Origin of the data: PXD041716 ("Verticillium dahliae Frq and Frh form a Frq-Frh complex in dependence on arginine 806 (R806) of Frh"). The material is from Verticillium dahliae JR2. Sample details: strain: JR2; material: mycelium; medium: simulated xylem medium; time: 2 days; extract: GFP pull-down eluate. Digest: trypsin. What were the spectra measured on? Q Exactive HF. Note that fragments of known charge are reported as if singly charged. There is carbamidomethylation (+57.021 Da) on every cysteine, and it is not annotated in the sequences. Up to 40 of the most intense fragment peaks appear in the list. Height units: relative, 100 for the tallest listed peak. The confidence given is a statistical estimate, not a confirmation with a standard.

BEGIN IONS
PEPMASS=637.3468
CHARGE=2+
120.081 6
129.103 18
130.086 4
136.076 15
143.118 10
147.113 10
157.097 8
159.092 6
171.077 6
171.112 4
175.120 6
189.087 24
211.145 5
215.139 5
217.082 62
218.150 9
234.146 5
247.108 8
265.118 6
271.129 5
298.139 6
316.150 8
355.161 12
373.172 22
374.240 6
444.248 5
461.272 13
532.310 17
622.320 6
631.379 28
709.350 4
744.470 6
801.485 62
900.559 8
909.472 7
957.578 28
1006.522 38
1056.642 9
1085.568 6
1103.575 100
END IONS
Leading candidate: GLPPSLSPYGASK
Certainty: 0.90
Other candidates: none close
Error: +6.0 ppm
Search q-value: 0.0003
Specificity: one end was not made by the enzyme
Annotation: 147.113 (y1+); 234.146 (y2+); 622.320 (y6+); 709.350 (y7+); 909.472 (y9+); 1006.522 (y10+); 1103.575 (y11+); 171.112 (b2+); 129.103 (y1-H2O+); 130.086 (y1-NH3+); 1085.568 (y11-H2O+); 143.118 (a2+); 136.076 (immonium Y)